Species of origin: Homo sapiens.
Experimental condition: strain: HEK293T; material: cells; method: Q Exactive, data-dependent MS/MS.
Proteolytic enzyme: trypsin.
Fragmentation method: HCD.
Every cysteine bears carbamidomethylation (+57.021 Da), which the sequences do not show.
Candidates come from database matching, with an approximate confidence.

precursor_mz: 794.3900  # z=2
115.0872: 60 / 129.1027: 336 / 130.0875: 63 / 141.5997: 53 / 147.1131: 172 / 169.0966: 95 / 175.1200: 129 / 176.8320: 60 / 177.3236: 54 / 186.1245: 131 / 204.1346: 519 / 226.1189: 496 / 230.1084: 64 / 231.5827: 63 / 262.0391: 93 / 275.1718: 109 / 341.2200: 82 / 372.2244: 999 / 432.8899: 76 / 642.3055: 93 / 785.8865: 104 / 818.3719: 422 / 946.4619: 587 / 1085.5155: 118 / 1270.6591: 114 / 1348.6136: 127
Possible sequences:
1) ETSPQVKGEEMPAGK (high)
Molecular formula: C66H110N18O25S
Calculated mass: 1586.7610 Da
Error: +2.8 ppm
Matched intensity: 82%
Protein's organism: Homo sapiens
Precursor neutral mass: 1586.765 Da
Fragment assignments: {"129.10": "y1-H2O", "130.09": "y1-NH3", "147.11": "y1", "169.10": "int(PA)", "186.12": "y2-H2O", "204.13": "y2", "226.12": "int(PQ)", "275.17": "y3", "372.22": "y4", "642.31": "b6", "818.37": "y8", "946.46": "y9", "1085.52": "b10", "1270.66": "y12"}